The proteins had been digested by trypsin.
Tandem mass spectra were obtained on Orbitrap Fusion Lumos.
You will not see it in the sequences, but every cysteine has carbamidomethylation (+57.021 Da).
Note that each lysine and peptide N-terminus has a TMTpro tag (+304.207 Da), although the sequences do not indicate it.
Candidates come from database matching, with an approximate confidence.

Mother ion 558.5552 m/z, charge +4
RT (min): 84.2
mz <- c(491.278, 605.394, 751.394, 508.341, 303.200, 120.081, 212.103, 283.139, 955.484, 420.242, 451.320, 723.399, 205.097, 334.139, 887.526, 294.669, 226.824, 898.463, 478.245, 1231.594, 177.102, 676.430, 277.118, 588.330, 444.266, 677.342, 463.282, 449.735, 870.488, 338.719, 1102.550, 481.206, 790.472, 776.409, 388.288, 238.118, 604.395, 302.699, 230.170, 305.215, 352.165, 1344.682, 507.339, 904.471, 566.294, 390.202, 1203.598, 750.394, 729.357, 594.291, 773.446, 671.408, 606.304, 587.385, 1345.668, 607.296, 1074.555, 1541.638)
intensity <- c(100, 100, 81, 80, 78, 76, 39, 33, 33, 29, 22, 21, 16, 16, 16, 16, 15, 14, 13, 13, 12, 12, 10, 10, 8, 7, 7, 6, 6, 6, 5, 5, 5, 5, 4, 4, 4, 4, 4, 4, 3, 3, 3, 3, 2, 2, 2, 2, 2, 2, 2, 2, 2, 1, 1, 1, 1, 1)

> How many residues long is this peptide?
Residue count: 15.

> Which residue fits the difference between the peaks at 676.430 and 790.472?
The match is asparagine (N): gap 114.042, residue mass 114.043.

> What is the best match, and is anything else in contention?
DAPYFGFEIPNAPGK (99%)

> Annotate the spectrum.
| m/z | ion |
|---|---|
| 451.320 | y1 |
| 508.341 | y2 |
| 605.394 | y3 |
| 303.200 | y3++ |
| 676.430 | y4 |
| 338.719 | y4++ |
| 790.472 | y5 |
| 887.526 | y6 |
| 444.266 | y6++ |
| 420.242 | b1 |
| 491.278 | b2 |
| 588.330 | b3 |
| 751.394 | b4 |
| 898.463 | b5 |
| 955.484 | b6 |
| 1102.550 | b7 |
| 1231.594 | b8 |
| 1344.682 | b9 |
| 587.385 | y3-H2O |
| 773.446 | y5-NH3 |
| 463.282 | a2 |
| 723.399 | a4 |
| 1074.555 | a7 |
| 1203.598 | a8 |
| 177.102 | internal FG-CO |
| 205.097 | internal FG |
| 212.103 | internal PN |
| 277.118 | internal FE |
| 283.139 | internal PNA |
| 334.139 | internal GFE |
| 352.165 | internal FGF |
| 390.202 | internal FEI |
| 481.206 | internal FGFE |
| 120.081 | immonium F |
| 305.215 | whole tag |

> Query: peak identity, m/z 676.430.
That's y4 at m/z 676.430, in other words the last 4 residues (APGK), charge 1+.

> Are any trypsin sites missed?
There are none.

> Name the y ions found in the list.
y1, y2, y3, y4, y5 and y6.

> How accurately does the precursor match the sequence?
The theoretical m/z is 558.5553, which gives an error of -0.1 ppm.